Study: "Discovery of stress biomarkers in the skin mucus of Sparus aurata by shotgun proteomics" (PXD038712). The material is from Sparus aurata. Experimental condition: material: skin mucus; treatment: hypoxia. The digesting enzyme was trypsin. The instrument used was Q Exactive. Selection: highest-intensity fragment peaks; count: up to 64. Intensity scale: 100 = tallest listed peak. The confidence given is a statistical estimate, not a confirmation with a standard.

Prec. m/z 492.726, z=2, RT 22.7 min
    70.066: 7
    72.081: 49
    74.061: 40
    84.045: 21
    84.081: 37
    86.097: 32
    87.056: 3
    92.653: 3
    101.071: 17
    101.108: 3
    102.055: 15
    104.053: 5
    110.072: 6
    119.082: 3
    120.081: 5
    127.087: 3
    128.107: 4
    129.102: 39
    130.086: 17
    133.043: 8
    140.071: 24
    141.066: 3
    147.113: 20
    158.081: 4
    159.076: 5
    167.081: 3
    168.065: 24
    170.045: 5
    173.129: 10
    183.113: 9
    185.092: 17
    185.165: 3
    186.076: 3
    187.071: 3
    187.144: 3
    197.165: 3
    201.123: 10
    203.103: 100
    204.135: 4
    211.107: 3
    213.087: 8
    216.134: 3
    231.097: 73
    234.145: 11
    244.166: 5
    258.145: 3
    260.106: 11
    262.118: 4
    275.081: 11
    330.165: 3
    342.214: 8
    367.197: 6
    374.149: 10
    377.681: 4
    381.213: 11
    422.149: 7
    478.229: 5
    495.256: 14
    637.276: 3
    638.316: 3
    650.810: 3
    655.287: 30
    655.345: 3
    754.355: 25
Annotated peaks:
147.11  y1 +K
234.15  y2 +S
381.21  y3 +F
495.26  y4 +N
655.29  y5 +C[Carbamidomethyl]
754.36  y6 +V
377.68  y6(2+)
231.10  b2 +TE
330.17  b3 +V
129.10  y1-18
130.09  y1-17
216.13  y2-18
478.23  y4-17
637.28  y5-18
213.09  b2-18
74.06  a1
203.10  a2
260.11  internal VC[Carbamidomethyl]
262.12  internal NF
275.08  internal C[Carbamidomethyl]N
374.15  internal VC[Carbamidomethyl]N
422.15  internal C[Carbamidomethyl]NF
72.08  imm. V
84.05  imm. E-18
84.08  imm. K-17
87.06  imm. N
101.11  imm. K
102.06  imm. E
120.08  imm. F
133.04  imm. C(cam)
Candidates:
1) TEVC[Carbamidomethyl]NFSK [firm]
PTMs: carbamidomethylation on C4
Calculated monoisotopic mass: 983.4382 Da
Intensity explained: 70%
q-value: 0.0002
Neutral mass: 983.437 Da
Order taken from the database: T1-E2